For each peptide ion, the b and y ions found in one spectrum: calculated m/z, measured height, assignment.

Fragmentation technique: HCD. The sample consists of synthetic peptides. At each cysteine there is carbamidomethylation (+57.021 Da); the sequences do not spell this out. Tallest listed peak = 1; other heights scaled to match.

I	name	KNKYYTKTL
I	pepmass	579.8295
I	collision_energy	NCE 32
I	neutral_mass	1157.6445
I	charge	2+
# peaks
    132.102;0.19 (y1+)
    233.150;1.00 (y2+)
    243.145;0.48 (b2+)
    361.245;0.29 (y3+)
    371.240;0.24 (b3+)
    462.292;0.19 (y4+)
    463.758;0.74 (b7++)
    514.282;0.81 (b8++)
    534.303;0.19 (b4+)
    625.356;0.31 (y5+)
    697.367;0.31 (b5+)
    788.419;0.26 (y6+)
    798.414;0.79 (b6+)
    916.514;0.33 (y7+)
    926.509;0.64 (b7+)
    1030.557;0.38 (y8+)

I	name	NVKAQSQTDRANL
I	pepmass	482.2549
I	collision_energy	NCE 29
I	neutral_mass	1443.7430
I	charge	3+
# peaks
    132.102;0.23 (y1+)
    214.119;0.25 (b2+)
    246.145;0.04 (y2+)
    271.158;0.04 (b5++)
    314.674;0.09 (b6++)
    345.182;0.05 (y6++)
    413.251;0.09 (b4+)
    541.309;0.16 (b5+)
    552.276;0.03 (y10++)
    564.791;0.04 (b10++)
    588.310;0.38 (y5+)
    600.310;0.11 (b11++)
    616.323;0.65 (y11++)
    628.341;0.08 (b6+)
    657.331;0.31 (b12++)
    665.857;0.08 (y12++)
    689.358;1.00 (y6+)
    817.416;0.09 (y7+)
    904.448;0.08 (y8+)
    1103.544;0.03 (y10+)

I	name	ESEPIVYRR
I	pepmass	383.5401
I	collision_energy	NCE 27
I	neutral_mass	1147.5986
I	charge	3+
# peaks
    175.119;0.04 (y1+)
    217.082;0.02 (b2+)
    247.645;0.03 (y3++)
    297.180;0.13 (y4++)
    353.722;0.13 (y5++)
    402.248;1.00 (y6++)
    466.769;0.11 (y7++)
    494.283;0.02 (y3+)
    510.285;0.09 (y8++)
    593.352;0.02 (y4+)

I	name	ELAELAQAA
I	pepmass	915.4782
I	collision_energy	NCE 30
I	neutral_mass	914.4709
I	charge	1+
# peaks
    243.134;0.29 (b2+)
    289.151;0.13 (y3+)
    314.171;1.00 (b3+)
    360.188;0.05 (y4+)
    443.214;0.63 (b4+)
    556.298;0.30 (b5+)
    627.335;0.27 (b6+)
    755.393;0.09 (b7+)
    826.430;0.09 (b8+)

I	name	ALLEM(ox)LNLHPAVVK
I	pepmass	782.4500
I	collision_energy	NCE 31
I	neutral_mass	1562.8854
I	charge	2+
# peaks
    147.113;0.24 (y1+)
    185.128;0.50 (b2+)
    246.181;0.26 (y2+)
    298.213;0.21 (b3+)
    345.250;0.08 (y3+)
    416.287;0.07 (y4+)
    427.255;0.11 (b4+)
    513.340;1.00 (y5+)
    569.326;0.14 (y10++)
    574.291;0.10 (b5+)
    610.329;0.02 (b11++)
    633.847;0.14 (y11++)
    650.398;0.34 (y6+)
    687.375;0.02 (b6+)
    690.389;0.25 (y12++)
    746.931;0.02 (y13++)
    763.482;0.16 (y7+)
    801.417;0.03 (b7+)
    877.525;0.45 (y8+)
    914.502;0.09 (b8+)
    990.609;0.33 (y9+)
    1051.560;0.18 (b9+)
    1137.645;0.22 (y10+)
    1219.650;0.03 (b11+)
    1266.688;0.19 (y11+)
    1318.719;0.03 (b12+)
    1379.771;0.08 (y12+)